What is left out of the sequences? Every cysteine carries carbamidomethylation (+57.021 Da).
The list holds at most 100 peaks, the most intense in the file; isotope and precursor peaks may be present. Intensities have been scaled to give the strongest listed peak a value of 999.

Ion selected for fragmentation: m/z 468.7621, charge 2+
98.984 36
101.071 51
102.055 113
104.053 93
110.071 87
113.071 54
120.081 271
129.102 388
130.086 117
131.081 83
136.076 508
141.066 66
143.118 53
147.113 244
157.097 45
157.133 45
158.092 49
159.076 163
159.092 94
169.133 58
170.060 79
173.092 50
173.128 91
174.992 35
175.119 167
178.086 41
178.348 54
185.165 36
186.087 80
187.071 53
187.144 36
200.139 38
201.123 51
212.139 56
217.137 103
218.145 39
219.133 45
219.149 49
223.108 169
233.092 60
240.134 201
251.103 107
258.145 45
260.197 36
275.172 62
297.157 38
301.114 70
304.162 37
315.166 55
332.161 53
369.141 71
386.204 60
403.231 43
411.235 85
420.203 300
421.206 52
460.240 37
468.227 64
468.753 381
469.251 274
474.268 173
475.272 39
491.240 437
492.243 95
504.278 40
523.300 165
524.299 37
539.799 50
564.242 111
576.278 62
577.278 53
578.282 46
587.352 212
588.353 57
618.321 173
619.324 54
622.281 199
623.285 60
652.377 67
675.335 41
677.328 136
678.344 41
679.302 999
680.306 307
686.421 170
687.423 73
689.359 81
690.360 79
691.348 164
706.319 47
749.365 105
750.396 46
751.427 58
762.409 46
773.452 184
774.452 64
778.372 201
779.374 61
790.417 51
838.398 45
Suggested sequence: YSVLAQGAK, firm, 99%
Formula: C42H69N11O13
Theoretical neutral mass: 935.5076 Da
Error: +2.2 ppm
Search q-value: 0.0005
Peak identities:
101.07	Q immonium
129.10	y_1-18
130.09	y_1-17
136.08	Y immonium
147.11	y_1
200.14	y_2-18
201.12	y_2-17
223.11	a_2
233.09	b_2-18
251.10	b_2
258.15	y_3-17
275.17	y_3
332.16	b_3-18
386.20	y_4-17
403.23	y_4
474.27	y_5
475.27	y_5 isotope
587.35	y_6
588.35	y_6 isotope
686.42	y_7
687.42	y_7 isotope
773.45	y_8
774.45	y_8 isotope
790.42	b_8
Likely co-fragmented peptide: GTVGMAGMGR (2+, m/z 468.72): b_2 159.08, y_1 175.12, b_4 315.17, y_4 420.20, y_5 491.24, y_6 622.28, y_7 679.30, y_8 778.37

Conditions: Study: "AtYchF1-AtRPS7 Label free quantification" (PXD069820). The analysed material came from Arabidopsis thaliana. Sample details: material: whole seedlings; time: 11 days old. Digested with trypsin. Note that the data were acquired on Orbitrap Fusion Lumos with HCD fragmentation.